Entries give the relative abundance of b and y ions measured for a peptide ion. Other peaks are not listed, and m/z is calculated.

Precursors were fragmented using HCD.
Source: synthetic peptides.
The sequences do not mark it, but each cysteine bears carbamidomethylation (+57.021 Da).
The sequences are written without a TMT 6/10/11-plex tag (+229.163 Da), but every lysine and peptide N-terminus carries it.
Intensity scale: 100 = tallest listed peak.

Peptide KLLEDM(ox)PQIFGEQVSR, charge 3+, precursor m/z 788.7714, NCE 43
175.119[21] <y1>
262.151[7] <y2>
294.218[17] <b1^2>
350.760[18] <b2^2>
361.219[4] <y3>
407.302[17] <b3^2>
471.823[17] <b4^2>
489.278[14] <y4>
529.337[100] <b5^2>
587.428[14] <b1>
602.854[8] <b6^2>
618.321[3] <y5>
675.342[15] <y6>
700.512[7] <b2>
813.596[4] <b3>
822.410[22] <y7>
935.495[11] <y8>
942.639[4] <b4>
1057.666[14] <b5>
1063.553[4] <y9>
1160.606[9] <y10>

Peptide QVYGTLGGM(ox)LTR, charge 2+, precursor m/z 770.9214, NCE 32
175.119[47] <y1>
276.167[6] <y2>
358.229[100] <b1>
389.251[12] <y3>
457.297[61] <b2>
620.361[38] <b3>
677.382[16] <b4>
763.413[32] <y7>
778.430[35] <b5>
891.514[24] <b6>
921.482[13] <y9>
948.535[19] <b7>
1005.557[36] <b8>
1084.546[23] <y10>
1152.592[10] <b9>
1183.614[25] <y11>
1366.724[9] <b11>

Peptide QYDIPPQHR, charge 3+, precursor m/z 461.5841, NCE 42
175.119[33] <y1>
269.148[8] <y4^2>
312.178[8] <y2>
317.675[8] <y5^2>
358.229[34] <b1>
440.236[8] <y3>
521.292[17] <b2>
537.289[51] <y4>
634.342[26] <y5>
636.319[100] <b3>
749.403[5] <b4>

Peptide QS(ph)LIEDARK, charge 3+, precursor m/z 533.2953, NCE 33
302.211[100] <y3^2>
358.229[2] <b1>
359.724[6] <y4^2>
376.276[4] <y1>
424.245[3] <y5^2>
525.227[1] <b2>
537.329[8] <y7^2>
751.395[1] <b4>
995.465[5] <b6>